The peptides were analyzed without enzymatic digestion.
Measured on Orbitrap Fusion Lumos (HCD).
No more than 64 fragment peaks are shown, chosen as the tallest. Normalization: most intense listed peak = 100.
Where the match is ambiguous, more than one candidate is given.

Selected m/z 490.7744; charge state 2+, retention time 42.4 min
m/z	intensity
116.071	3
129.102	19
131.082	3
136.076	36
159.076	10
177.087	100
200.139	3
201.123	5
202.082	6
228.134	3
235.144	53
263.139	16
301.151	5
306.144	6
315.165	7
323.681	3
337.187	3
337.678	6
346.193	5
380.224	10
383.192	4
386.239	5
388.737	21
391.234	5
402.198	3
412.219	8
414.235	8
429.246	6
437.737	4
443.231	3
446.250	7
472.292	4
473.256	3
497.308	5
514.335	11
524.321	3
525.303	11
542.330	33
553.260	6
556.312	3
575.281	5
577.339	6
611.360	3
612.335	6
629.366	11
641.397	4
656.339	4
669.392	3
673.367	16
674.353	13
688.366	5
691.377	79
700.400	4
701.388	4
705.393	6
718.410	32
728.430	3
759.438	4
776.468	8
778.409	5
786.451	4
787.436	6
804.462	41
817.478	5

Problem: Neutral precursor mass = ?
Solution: Using (m/z − 1.00728) × 2, the mass is 979.534 Da.

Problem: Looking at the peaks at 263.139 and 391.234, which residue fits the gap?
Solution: Subtraction gives 128.095, which matches the residue mass of lysine (K) (128.095).

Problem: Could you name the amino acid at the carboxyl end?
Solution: Alanine, written A.

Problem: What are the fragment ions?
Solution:
- Imm-Y, 136.076
- y2-H2O, 159.076
- y2, 177.087
- internal-NI-CO, 200.139
- internal-IS, 201.123
- internal-SN, 202.082
- internal-NI, 228.134
- a2, 235.144
- b2, 263.139
- internal-VSN, 301.151
- internal-SNI, 315.165
- b6-H2O++, 337.187
- b6-NH3++, 337.678
- b6++, 346.193
- b3, 391.234
- internal-SNIS, 402.198
- internal-VSNI, 414.235
- internal-KVSN, 429.246
- b8-NH3++, 437.737
- b8++, 446.250
- b4-H2O, 472.292
- b5, 577.339
- b6-H2O, 673.367
- b6-NH3, 674.353
- b6, 691.377
- y7-H2O, 700.400
- y7-NH3, 701.388
- y7, 718.410
- a7, 776.468
- b7-H2O, 786.451
- b7-NH3, 787.436
- b7, 804.462
- y8, 817.478

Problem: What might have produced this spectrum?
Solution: YVKVSNISA
Confidence in the match: almost certain, 99%

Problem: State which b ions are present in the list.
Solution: b2, b3, b5, b6, b7 and b8.

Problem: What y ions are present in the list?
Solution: y2, y7 and y8.

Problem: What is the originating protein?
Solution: Cleavage and polyadenylation specificity factor subunit 3 (CPSF3, Q9UKF6), residues 110 to 118.